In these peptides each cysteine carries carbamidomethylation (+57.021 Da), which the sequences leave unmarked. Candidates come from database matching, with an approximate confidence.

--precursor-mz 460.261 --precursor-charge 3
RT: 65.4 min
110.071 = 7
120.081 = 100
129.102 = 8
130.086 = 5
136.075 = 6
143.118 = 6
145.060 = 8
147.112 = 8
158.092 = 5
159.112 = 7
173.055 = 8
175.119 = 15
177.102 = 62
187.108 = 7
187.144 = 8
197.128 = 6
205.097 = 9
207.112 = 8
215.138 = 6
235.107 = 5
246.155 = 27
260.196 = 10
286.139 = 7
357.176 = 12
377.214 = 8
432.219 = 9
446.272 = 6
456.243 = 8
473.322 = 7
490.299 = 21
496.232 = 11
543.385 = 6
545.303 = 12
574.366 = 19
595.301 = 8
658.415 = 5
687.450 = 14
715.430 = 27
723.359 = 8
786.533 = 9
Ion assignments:
y1 +K: 147.112
y4 +GLR: 473.322
y5 +T: 574.366
y6 +I: 687.450
b2 +DG: 173.055
y1-H2O: 129.102
y1-NH3: 130.086
a2: 145.060
immonium F: 120.081
Matches:
* DGSFSVVITGLRK	high
Modified residues: none; Backbone bonds with an ion: 5 of 12; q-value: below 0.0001; Species: Homo sapiens; Precursor neutral mass: 1377.761 Da; Order not shown by the fragments: D1-G2, S3-V7, G10-R12

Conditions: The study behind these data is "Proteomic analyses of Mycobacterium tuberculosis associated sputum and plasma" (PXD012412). The study's record names Mycobacterium tuberculosis and Homo sapiens. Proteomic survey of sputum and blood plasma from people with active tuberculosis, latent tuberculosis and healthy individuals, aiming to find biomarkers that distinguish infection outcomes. Recorded for this sample: extract: FASP tryptic digest. For digestion, trypsin was used. The instrument was Q Exactive, and the fragmentation method was HCD.